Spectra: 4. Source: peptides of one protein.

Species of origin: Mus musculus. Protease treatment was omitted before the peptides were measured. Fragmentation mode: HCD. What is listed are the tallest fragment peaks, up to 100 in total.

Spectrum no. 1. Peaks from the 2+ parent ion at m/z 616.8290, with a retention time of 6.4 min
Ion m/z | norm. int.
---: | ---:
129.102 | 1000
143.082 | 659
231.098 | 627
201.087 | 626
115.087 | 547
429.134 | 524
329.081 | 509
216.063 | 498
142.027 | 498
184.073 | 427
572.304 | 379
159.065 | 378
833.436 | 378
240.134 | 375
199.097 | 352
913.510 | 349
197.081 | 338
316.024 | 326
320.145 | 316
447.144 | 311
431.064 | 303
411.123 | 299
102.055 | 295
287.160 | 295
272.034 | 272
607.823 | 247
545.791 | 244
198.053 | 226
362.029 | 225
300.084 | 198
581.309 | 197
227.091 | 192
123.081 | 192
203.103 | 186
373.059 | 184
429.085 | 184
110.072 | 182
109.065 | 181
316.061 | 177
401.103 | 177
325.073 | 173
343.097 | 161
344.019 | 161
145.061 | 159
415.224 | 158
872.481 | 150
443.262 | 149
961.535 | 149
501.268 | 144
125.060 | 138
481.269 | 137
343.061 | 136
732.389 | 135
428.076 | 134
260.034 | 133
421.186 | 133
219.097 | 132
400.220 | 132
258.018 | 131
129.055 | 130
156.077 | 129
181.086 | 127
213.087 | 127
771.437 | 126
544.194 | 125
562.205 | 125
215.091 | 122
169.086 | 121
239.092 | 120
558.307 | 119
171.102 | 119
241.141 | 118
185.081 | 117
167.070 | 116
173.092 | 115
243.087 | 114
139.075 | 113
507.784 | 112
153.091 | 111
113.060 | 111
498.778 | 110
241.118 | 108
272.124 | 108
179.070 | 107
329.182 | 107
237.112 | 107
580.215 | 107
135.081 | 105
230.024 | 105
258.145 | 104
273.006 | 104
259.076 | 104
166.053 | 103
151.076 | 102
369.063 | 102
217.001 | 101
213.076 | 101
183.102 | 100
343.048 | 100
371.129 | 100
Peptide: AAEKTKQGVTEA [firm, 99%]
Fragment ions:
E immonium	102.06
a2	115.09
b2	143.08
y2-H2O	201.09
y2	219.10
internal GVT-H2O	240.13
internal GVT	258.15
b3	272.12
y3	320.15
internal AEK	329.18
b4	400.22
y9²⁺	481.27
b10-H2O²⁺	498.78
b5	501.27
b10²⁺	507.78
y10²⁺	545.79
b11²⁺	572.30
y11²⁺	581.31
precursor-H2O²⁺	607.82
y7	732.39
y8	833.44
b9	913.51
y9	961.54

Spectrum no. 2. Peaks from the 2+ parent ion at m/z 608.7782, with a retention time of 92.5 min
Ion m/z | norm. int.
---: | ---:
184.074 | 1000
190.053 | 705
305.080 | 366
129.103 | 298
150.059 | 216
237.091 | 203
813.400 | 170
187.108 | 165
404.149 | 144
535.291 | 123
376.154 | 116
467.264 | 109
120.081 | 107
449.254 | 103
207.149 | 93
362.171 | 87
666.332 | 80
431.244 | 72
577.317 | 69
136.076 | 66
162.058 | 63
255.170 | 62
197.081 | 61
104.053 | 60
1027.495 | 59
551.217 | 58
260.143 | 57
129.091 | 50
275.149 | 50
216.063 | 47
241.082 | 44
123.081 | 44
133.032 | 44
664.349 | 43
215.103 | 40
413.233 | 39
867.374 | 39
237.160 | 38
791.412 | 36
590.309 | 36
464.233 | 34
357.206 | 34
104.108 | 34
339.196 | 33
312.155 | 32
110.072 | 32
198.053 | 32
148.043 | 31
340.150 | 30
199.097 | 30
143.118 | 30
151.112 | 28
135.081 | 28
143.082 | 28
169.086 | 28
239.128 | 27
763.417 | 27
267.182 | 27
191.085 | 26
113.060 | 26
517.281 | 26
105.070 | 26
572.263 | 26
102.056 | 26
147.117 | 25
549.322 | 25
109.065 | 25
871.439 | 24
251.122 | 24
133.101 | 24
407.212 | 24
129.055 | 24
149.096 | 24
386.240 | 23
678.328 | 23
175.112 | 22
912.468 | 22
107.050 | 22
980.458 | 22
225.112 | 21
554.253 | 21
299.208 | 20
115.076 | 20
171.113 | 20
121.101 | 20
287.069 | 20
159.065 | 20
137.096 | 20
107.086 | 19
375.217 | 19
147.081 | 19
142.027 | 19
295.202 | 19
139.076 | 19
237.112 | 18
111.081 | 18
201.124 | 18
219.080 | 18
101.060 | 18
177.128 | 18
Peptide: [Acetyl]-M[Oxidation]DVFMKGLSM [firm, 99%]
Fragment ions:
M immonium	104.05
F immonium	120.08
y1	150.06
a1	162.06
b1	190.05
y2-H2O	219.08
y2	237.09
b2-CH4SO	241.08
b2-H2O	287.07
internal KGL	299.21
b2	305.08
b3-CH4SO	340.15
internal DVF	362.17
a3	376.15
internal KGLS	386.24
b3	404.15
internal FMK	407.21
internal FMKG	464.23
y5-H2O	517.28
y5	535.29
b4	551.22
y6	666.33
y7	813.40
b7	867.37
y8	912.47
b8	980.46
y9	1027.50

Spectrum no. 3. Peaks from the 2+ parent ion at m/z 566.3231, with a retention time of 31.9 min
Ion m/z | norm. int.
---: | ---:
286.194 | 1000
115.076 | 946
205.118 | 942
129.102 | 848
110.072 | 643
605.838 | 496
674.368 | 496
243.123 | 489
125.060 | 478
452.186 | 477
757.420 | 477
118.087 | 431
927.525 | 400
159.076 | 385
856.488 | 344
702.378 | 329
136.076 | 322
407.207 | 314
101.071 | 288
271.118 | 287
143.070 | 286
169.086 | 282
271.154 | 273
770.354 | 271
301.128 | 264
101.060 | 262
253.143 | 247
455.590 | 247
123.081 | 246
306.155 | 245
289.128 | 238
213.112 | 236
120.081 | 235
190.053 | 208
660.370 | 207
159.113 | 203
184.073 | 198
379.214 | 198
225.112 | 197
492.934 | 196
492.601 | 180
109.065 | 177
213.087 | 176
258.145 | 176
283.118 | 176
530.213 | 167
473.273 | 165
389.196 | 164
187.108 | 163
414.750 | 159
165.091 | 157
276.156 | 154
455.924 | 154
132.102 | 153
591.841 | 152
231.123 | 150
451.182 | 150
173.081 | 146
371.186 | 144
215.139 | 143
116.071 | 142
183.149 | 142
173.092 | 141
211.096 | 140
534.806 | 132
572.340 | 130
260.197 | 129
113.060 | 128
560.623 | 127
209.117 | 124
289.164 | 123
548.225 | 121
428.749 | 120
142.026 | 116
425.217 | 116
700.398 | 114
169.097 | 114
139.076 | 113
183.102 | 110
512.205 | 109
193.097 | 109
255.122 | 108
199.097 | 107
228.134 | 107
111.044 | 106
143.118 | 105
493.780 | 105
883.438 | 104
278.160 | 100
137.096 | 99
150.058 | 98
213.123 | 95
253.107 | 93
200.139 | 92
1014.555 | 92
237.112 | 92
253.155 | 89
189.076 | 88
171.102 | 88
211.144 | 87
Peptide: KTSGVVQGVASV [firm, 99%]
Fragment ions:
Q immonium	101.07
y1	118.09
y2-H2O	187.11
y2	205.12
b2-NH3	213.12
y3-H2O	258.15
y3	276.16
b6-NH3²⁺	278.16
b8²⁺	379.21
b9²⁺	428.75
b5	473.27
b6	572.34
b7	700.40
b8	757.42
b9	856.49
b10	927.53
b11	1014.56

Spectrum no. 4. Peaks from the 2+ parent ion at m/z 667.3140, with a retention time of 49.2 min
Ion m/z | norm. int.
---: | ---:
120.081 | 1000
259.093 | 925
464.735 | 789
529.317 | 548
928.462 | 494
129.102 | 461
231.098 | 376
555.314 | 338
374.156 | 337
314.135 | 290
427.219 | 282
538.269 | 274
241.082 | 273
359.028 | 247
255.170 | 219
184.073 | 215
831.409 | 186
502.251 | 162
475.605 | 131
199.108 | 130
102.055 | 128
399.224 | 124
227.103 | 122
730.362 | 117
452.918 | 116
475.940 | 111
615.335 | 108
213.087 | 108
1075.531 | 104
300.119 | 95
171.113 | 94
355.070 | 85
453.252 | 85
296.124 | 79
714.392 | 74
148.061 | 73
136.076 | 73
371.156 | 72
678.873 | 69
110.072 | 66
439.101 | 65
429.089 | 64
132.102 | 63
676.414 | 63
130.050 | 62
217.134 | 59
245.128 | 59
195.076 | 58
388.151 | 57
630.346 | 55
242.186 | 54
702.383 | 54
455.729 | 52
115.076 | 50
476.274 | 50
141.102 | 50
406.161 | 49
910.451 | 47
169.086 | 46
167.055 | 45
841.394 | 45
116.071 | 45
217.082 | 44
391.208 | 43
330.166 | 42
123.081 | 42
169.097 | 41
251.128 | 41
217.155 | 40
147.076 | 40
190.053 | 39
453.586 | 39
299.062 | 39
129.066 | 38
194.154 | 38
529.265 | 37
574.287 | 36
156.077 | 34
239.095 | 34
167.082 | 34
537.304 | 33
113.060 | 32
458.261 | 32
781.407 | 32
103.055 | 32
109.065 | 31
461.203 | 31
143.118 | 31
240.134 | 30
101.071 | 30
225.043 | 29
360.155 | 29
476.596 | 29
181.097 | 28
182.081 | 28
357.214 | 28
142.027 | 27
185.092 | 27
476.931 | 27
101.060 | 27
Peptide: EEFPTDLKPEE [firm, 99%]
Fragment ions:
a1	102.06
F immonium	120.08
y1-H2O	130.05
y1	148.06
internal PT-CO	171.11
internal PT-H2O	181.10
internal PT	199.11
internal TD	217.08
internal FP-CO	217.13
internal PE	227.10
a2	231.10
b2-H2O	241.08
internal LK	242.19
internal FP	245.13
b2	259.09
internal PTD-H2O	296.12
internal PTD	314.14
internal TDL	330.17
internal DLK	357.21
y3	374.16
b3-H2O	388.15
b3	406.16
internal PTDL	427.22
y8-H2O²⁺	455.73
internal TDLK	458.26
internal FPTD	461.20
y8²⁺	464.74
y4	502.25
b9²⁺	529.27
y9²⁺	538.27
internal PTDLK	555.31
y5	615.34
y6	730.36
y7	831.41
y8-H2O	910.45
y8	928.46
y9	1075.53

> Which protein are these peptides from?
Beta-synuclein (Sncb, Q91ZZ3).

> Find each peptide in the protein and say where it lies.
MDVFMKGLSM (1-10), AAEKTKQGVTEA (18-29), KTSGVVQGVASV (43-54), EEFPTDLKPEE (86-96).

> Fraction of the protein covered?
Of 133 residues, they cover 45 (34%).